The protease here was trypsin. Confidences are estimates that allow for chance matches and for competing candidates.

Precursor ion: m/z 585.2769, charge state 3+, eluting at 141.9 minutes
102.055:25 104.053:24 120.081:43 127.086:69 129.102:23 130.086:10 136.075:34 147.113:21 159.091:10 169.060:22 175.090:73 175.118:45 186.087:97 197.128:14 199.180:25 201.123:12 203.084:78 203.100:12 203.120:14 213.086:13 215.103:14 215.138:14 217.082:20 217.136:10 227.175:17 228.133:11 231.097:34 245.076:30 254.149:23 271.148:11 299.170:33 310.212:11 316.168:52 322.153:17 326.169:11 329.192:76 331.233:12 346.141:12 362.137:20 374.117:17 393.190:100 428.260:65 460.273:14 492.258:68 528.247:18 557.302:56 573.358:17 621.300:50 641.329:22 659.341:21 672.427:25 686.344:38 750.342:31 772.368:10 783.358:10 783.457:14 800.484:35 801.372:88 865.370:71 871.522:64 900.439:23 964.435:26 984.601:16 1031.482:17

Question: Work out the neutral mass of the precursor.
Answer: Mass (neutral) 1752.809 Da, computed as (m/z − 1.00728) × 3.

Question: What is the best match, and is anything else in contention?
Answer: AMLLTEMVDEEVAM(ox)R
Chance of being right: 99%
Other candidates: -

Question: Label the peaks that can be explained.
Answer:
- E immonium, 102.055
- M immonium, 104.053
- a2, 175.090
- y1, 175.118
- b2, 203.084
- b3, 316.168
- y2, 322.153
- y3-CH4SO, 329.192
- internal MVD, 346.141
- internal TEM, 362.137
- internal DEE, 374.117
- y3, 393.190
- y4-CH4SO, 428.260
- y4, 492.258
- y5-CH4SO, 557.302
- y5, 621.300
- b6-H2O, 641.329
- b6, 659.341
- y6-CH4SO, 686.344
- y6, 750.342
- b7-H2O, 772.368
- y7-CH4SO, 801.372
- y7, 865.370
- y8-CH4SO, 900.439
- y8, 964.435
- y9-CH4SO, 1031.482

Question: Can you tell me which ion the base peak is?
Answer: m/z 393.190 is labelled y3, which refers to the last 3 residues (AMR), charge 1+.

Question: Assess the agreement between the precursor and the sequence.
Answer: The theoretical value, m/z 585.2772, yields a relative error of -0.4 ppm.